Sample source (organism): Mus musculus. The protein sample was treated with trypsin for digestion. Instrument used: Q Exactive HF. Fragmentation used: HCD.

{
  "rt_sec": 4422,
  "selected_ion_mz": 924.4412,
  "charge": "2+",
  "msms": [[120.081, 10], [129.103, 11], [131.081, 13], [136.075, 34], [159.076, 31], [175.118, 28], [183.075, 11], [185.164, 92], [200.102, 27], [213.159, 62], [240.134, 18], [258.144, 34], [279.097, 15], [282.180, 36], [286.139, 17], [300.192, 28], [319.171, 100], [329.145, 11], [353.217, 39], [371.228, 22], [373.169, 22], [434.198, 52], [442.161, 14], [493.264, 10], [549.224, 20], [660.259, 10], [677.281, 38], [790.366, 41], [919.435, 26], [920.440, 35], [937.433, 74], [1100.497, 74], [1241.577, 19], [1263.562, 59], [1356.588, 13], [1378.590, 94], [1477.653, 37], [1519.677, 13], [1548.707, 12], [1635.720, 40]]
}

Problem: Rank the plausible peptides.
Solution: LVSAVDYYFIQDDGSR, probability 99%

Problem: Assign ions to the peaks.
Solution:
120.08  imm. F
131.08  internal SA-CO
136.08  imm. Y
159.08  internal SA
175.12  y1
185.16  a2
213.16  b2
240.13  internal VSA-H2O
258.14  internal VSA
279.10  internal DY
282.18  b3-H2O
286.14  internal AVD
300.19  b3
319.17  y3
353.22  b4-H2O
371.23  b4
373.17  internal SAVD
434.20  y4
442.16  internal DYY
549.22  y5
660.26  y6-NH3
677.28  y6
790.37  y7
937.43  y8
1100.50  y9
1263.56  y10
1378.59  y11
1477.65  y12
1635.72  y14

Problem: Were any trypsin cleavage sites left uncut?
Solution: No site was missed.

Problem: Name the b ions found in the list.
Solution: b2, b3 and b4.

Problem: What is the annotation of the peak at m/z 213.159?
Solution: m/z 213.159 corresponds to b2, i.e. the first 2 residues (LV), charge 1+.